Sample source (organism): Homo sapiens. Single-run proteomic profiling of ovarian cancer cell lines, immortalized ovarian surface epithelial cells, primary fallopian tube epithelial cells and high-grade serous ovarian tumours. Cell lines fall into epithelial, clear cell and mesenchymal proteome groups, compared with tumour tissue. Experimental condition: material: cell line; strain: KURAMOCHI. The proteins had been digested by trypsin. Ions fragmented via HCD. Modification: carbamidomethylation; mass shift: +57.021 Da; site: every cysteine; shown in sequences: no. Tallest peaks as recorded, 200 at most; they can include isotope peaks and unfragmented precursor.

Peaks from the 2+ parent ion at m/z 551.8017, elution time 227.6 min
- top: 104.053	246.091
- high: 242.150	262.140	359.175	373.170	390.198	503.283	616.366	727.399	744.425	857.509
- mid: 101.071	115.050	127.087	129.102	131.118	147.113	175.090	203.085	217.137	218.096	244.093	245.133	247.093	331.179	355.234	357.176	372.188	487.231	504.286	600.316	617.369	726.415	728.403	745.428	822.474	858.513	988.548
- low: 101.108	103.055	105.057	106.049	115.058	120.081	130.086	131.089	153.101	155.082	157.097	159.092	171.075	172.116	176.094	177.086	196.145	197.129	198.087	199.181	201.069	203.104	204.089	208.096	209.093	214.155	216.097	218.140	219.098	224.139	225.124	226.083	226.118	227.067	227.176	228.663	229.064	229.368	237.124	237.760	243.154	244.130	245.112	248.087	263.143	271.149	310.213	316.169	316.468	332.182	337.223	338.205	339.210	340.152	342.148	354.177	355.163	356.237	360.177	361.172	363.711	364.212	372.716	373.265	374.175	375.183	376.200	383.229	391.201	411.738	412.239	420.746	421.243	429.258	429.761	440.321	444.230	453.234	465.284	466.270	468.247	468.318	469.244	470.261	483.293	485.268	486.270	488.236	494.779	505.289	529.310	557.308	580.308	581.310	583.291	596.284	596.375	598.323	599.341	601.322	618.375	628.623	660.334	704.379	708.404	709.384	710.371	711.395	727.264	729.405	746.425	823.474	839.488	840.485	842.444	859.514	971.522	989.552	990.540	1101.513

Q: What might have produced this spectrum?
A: (carb)-AMLQLLQDK
Confidence: near certain, 99%

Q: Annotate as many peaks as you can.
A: 147.113 is y1+, 262.140 is y2+, 390.198 is y3+, 503.283 is y4+, 616.366 is y5+, 744.425 is y6+, 372.716 is y6++, 857.509 is y7+, 429.258 is y7++, 988.548 is y8+, 494.779 is y8++, 115.050 is b1+, 246.091 is b2+, 359.175 is b3+, 487.231 is b4+, 600.316 is b5+, 129.102 is y1-H2O+, 130.086 is y1-NH3+, 244.130 is y2-H2O+, 245.112 is y2-NH3+, 372.188 is y3-H2O+, 373.170 is y3-NH3+, 485.268 is y4-H2O+, 599.341 is y5-NH3+, 726.415 is y6-H2O+, 727.399 is y6-NH3+, 363.711 is y6-H2O++, 840.485 is y7-NH3+, 420.746 is y7-NH3++, 971.522 is y8-NH3+, 486.270 is y8-NH3++, 583.291 is b5-NH3+, 218.096 is a2+, 331.179 is a3+, 199.181 is internal-LL-CO, 214.155 is internal-LQ-CO, 216.097 is internal-QD-CO, 217.137 is internal-ML-CO, 227.176 is internal-LL, 242.150 is internal-LQ, 244.093 is internal-QD, 245.133 is internal-ML, 355.234 is internal-LQL, 357.176 is internal-LQD, 468.318 is internal-LQLL, 470.261 is internal-LLQD, 483.293 is internal-QLLQ, 101.071 is immonium Q, 101.108 is immonium K, 104.053 is immonium M, 105.057 is immonium M iso1, 131.089 is y1-NH3+ iso1, 218.140 is internal-ML-CO iso1, 219.098 is a2+ iso1, 243.154 is internal-LQ iso1, 247.093 is b2+ iso1, 263.143 is y2+ iso1, 332.182 is a3+ iso1, 356.237 is internal-LQL iso1, 360.177 is b3+ iso1, 364.212 is y6-H2O++ iso1, 374.175 is y3-NH3+ iso1, 391.201 is y3+ iso1, 421.243 is y7-NH3++ iso1, 429.761 is y7++ iso1, 488.236 is b4+ iso1, 504.286 is y4+ iso1, 505.289 is y4+ iso2, 601.322 is b5+ iso1, 617.369 is y5+ iso1, 618.375 is y5+ iso2, 728.403 is y6-NH3+ iso1, 729.405 is y6-NH3+ iso2, 745.428 is y6+ iso1, 746.425 is y6+ iso2, 858.513 is y7+ iso1, 859.514 is y7+ iso2, 989.552 is y8+ iso1

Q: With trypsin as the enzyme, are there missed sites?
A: It has none.

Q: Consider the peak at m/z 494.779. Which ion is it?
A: m/z 494.779 is assigned as y8++, that is, the last 8 residues (MLQLLQDK), charge 2+.

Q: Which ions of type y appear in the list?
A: y1, y2, y3, y4, y5, y6, y7 and y8.